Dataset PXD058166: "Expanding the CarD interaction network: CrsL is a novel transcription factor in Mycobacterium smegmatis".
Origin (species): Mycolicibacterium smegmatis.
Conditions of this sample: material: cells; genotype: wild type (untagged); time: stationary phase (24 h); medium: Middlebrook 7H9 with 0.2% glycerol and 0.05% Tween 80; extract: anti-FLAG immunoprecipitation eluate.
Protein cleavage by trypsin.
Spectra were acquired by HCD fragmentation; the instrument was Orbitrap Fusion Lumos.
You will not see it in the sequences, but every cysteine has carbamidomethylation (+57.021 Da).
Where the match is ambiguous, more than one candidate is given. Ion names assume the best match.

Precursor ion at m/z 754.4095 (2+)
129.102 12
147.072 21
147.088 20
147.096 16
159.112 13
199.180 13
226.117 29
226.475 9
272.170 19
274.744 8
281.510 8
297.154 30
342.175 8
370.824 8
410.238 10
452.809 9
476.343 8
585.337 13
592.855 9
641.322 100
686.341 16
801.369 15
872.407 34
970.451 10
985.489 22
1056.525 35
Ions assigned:
  272.170 y2
  686.341 y6
  801.369 y7
  872.407 y8
  985.489 y9
  1056.525 y10
  641.322 y12(2+)
  199.180 a2
  226.117 internal-PQ
  297.154 internal-PQA
  410.238 internal-IPQA
Candidates:
- IIPQALADADVEPR | 0.99
Mods: none
Monoisotopic mass: 1506.8042 Da
Mass error: +0.2 ppm
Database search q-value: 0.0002
Measured neutral mass: 1506.804 Da
Residues whose order the peaks leave open: P3-Q4, A9-E12, P13-R14